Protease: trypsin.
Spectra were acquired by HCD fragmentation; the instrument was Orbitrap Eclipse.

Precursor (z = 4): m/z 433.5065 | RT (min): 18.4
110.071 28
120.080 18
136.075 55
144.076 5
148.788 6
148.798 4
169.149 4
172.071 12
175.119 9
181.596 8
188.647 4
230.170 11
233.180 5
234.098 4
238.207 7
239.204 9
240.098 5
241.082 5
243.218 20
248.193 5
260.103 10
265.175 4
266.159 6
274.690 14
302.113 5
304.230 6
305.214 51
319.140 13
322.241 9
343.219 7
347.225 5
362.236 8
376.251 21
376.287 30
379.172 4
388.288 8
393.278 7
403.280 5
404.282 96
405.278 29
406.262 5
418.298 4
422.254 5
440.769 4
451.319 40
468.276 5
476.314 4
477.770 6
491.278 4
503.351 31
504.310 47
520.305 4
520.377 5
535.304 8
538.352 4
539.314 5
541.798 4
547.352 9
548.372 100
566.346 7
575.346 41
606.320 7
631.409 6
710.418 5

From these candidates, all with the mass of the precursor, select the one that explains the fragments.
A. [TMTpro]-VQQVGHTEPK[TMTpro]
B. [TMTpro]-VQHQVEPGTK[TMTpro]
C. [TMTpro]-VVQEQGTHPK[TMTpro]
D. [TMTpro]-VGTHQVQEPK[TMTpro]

C ([TMTpro]-VVQEQGTHPK[TMTpro]).

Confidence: 0.99
Peak labels:
110.07: H immonium
274.69: y2++
305.21: cleaved tag
343.22: y3++
376.29: a1
404.28: b1
405.28: b1 M+1
422.25: y5++
451.32: y1
477.77: y6-NH3++
503.35: b2
541.80: y7-H2O++
548.37: y2
606.32: y8-NH3++
631.41: b3